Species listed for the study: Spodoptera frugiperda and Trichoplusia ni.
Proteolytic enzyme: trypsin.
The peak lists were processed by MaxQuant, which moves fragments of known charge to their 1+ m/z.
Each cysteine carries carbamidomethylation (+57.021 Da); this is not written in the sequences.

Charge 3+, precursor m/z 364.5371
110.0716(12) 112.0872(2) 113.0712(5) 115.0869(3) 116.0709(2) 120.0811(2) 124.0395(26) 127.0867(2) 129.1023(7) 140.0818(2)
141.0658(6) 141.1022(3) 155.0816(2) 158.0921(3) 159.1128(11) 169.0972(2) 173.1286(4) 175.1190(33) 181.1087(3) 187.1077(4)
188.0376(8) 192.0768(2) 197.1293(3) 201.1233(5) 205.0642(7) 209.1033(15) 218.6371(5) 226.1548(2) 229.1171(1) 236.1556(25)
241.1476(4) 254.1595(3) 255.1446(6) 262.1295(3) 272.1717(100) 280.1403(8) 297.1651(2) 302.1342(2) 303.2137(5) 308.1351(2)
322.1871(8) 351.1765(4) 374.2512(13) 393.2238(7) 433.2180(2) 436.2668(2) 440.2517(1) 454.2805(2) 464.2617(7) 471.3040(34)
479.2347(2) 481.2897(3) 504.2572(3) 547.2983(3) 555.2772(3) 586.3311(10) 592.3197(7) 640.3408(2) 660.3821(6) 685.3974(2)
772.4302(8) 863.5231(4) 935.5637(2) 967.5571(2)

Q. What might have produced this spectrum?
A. LAHAAQLDPR
ID confidence: almost certain

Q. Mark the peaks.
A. [(272.1717, "y2"), (175.1190, "y1"), (110.0716, "Imm-H"), (322.1871, "b3"), (280.1403, "AHA internal"), (393.2238, "b4"), (464.2617, "b5"), (592.3197, "b6"), (255.1446, "y2-NH3"), (351.1765, "AHAA internal"), (158.0921, "y1-NH3"), (254.1595, "y2-H2O"), (112.0872, "Imm-R-NH3"), (436.2668, "a5")]